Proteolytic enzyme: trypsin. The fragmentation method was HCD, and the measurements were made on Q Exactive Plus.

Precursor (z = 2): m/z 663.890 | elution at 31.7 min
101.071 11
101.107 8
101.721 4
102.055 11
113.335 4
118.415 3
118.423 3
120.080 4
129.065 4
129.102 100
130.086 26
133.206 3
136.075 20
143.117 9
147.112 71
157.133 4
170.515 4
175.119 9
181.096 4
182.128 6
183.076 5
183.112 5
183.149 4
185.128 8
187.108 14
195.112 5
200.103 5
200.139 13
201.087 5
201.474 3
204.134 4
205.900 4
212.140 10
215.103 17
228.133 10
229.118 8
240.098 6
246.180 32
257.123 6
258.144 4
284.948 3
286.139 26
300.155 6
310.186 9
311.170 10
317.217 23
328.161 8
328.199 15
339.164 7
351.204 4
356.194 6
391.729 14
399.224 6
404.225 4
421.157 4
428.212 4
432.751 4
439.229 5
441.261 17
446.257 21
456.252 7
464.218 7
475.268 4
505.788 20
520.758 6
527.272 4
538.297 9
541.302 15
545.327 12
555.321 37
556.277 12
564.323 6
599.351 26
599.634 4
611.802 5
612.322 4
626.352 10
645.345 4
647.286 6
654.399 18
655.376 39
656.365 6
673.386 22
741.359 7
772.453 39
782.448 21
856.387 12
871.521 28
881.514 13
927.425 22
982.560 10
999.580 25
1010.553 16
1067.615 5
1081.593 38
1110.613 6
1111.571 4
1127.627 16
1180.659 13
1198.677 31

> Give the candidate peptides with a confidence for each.
KAQQVVQVEAVK 0.99

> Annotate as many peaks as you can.
101.071 immonium Q; 101.107 a1; 102.055 immonium E; 129.102 y1-H2O; 130.086 y1-NH3; 147.112 y1; 182.128 b2-H2O; 183.076 int EA-H2O; 183.112 b2-NH3; 200.103 int AQ; 200.139 b2; 201.087 int EA; 228.133 int QV; 229.118 int VE; 246.180 y2; 257.123 int QQ; 300.155 int VEA; 310.186 b3-H2O; 311.170 b3-NH3; 317.217 y3; 328.161 int AQQ; 328.199 b3; 356.194 int QQV; 391.729 b7^2; 428.212 int QVEA; 432.751 b8-NH3^2; 439.229 b4-NH3; 441.261 b8^2; 446.257 y4; 456.252 b4; 505.788 b9^2; 538.297 b5-NH3; 541.302 b10^2; 545.327 y5; 555.321 b5; 564.323 y10^2; 654.399 b6; 655.376 precursor-NH3^2; 656.365 y6-NH3; 673.386 y6; 772.453 y7; 782.448 b7; 871.521 y8; 881.514 b8; 982.560 y9-NH3; 999.580 y9; 1010.553 b9; 1081.593 b10; 1110.613 y10-NH3; 1127.627 y10; 1180.659 b11; 1198.677 y11
Probable second peptide in the scan: DVALADEHASAAR (2+), giving 175.119 y1; 215.103 b2; 286.139 b3; 399.224 b4; 404.225 y4; 612.322 y6; 741.359 y7; 856.387 y8; 927.425 y9